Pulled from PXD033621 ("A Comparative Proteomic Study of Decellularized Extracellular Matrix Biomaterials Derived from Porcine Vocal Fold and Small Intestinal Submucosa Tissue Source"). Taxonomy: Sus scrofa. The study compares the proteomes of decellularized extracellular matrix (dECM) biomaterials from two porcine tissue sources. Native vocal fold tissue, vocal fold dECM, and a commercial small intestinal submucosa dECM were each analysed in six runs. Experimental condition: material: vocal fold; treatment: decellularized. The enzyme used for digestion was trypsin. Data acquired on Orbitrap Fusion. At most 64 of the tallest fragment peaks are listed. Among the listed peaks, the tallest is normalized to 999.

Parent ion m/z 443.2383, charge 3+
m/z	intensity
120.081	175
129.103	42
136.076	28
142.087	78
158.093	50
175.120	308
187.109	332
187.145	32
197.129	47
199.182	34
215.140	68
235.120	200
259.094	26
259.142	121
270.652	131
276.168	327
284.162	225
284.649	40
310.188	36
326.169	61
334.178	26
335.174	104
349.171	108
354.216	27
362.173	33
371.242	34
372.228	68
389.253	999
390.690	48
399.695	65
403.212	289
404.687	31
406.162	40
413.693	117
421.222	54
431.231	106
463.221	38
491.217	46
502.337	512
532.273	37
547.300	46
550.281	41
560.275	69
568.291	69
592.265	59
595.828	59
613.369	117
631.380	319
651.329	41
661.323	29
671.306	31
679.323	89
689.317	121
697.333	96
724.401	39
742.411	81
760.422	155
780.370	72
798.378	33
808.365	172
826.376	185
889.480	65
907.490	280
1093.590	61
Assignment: HPK[Carboxymethyl]FEEILTR
Confidence: leaning, 75%
Measured neutral mass: 1326.693 Da
Fragment assignments:
120.081 F immonium
158.093 y1-NH3
175.120 y1
187.145 internal-LT-CO
197.129 internal-LT-H2O
215.140 internal-LT
235.120 b2
259.094 internal-EE
259.142 y2-NH3
276.168 y2
284.162 internal-PK[Carboxymethyl]
284.649 b4++
334.178 internal-K[Carboxymethyl]F
349.171 b5++
371.242 y3-H2O
372.228 y3-NH3
389.253 y3
403.212 b3-H2O
404.687 b6-H2O++
406.162 internal-FEE
413.693 b6++
421.222 b3
431.231 internal-PK[Carboxymethyl]F
463.221 internal-K[Carboxymethyl]FE
502.337 y4
547.300 y8++
550.281 b4-H2O
560.275 internal-PK[Carboxymethyl]FE
568.291 b4
592.265 internal-K[Carboxymethyl]FEE
595.828 y9++
613.369 y5-H2O
631.380 y5
679.323 b5-H2O
689.317 internal-PK[Carboxymethyl]FEE
697.333 b5
742.411 y6-H2O
760.422 y6
798.378 a6
808.365 b6-H2O
826.376 b6
889.480 y7-H2O
907.490 y7
1093.590 y8